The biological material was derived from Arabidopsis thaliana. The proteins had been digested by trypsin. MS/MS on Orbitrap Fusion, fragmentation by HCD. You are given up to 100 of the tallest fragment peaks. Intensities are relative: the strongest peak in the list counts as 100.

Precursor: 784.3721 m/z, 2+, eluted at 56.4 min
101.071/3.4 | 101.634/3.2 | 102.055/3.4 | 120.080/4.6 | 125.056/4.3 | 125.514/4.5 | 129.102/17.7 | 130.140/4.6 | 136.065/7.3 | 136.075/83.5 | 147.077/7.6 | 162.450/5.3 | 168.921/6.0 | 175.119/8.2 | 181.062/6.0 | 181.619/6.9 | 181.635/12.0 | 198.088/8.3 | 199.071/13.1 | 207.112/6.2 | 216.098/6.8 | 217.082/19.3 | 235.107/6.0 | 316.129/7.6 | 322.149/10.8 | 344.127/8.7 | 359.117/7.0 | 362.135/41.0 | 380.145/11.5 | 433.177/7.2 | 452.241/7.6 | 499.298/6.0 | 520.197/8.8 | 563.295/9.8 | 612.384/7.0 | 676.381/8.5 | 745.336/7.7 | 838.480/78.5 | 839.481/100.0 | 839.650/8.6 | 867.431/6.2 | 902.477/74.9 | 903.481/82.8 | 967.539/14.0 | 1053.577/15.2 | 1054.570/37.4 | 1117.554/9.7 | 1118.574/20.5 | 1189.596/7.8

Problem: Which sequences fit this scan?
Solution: ESYASQPEIQLM[Oxidation]R
Estimated probability: 99%

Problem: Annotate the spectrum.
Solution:
| m/z | ion |
|---|---|
| 101.071 | imm Q |
| 102.055 | a1 |
| 136.075 | imm Y |
| 175.119 | y1 |
| 199.071 | b2-H2O |
| 217.082 | b2 |
| 362.135 | b3-H2O |
| 380.145 | b3 |
| 499.298 | y4-CH4SO |
| 563.295 | y4 |
| 612.384 | y5-CH4SO |
| 676.381 | y5 |
| 838.480 | y7-CH4SO |
| 902.477 | y7 |
| 903.481 | y7 isotope |

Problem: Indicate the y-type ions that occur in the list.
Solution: y1, y4, y5 and y7.

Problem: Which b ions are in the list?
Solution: b2 and b3.

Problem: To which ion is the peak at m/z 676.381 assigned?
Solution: The signal at m/z 676.381 corresponds to y5, namely the last 5 residues (IQLMR), charge 1+.

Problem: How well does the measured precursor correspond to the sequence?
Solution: We calculate m/z 784.3747, so the error is -3.3 ppm.